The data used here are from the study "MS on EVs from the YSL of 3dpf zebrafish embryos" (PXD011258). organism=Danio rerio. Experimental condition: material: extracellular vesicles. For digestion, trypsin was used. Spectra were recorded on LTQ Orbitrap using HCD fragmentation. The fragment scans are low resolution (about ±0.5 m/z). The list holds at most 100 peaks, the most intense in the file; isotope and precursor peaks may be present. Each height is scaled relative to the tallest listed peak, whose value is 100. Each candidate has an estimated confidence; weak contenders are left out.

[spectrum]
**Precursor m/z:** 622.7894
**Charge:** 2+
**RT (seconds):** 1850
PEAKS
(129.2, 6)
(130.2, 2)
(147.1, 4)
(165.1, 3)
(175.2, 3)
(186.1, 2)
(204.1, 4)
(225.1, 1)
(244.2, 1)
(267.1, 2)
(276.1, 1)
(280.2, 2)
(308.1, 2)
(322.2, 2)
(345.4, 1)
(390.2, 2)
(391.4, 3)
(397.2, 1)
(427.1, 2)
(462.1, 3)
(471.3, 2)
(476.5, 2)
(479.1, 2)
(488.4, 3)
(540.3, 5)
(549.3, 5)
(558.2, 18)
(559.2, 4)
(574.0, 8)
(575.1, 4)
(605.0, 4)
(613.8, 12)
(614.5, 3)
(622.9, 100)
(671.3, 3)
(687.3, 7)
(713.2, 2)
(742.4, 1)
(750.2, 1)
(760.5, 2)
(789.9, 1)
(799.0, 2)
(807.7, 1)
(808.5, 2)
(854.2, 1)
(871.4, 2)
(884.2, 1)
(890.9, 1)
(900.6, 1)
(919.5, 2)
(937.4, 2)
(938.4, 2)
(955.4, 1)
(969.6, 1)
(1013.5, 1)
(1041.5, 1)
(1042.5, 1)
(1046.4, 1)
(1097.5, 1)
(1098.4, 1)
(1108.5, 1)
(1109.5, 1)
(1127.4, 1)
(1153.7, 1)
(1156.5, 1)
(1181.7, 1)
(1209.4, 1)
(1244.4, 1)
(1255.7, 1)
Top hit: FC[+57.0215]EHIPAGEGK (almost certain)
PTMs: carbamidomethylation on C2
Elemental formula: C54H81N15O17S
Calculated monoisotopic mass: 1243.5656 Da
Explained intensity: 33%
Neutral mass: 1243.564 Da
Order not shown by the fragments: P6-A7, G8-E9
Fragment assignments: y1-H2O 129.2, y1 147.1, y2-H2O 186.1, y2 204.1, b2 308.1, y4 390.2, y10++ 549.3, y6 558.2, y6 M+1 559.2, b4 574.0, b4 M+1 575.1, precursor-H2O++ 613.8, y7 671.3, b5 687.3, y8 808.5, y9-H2O 919.5, y9 937.4, a9 1013.5, b9 1041.5, y10 1097.5, b10 1098.4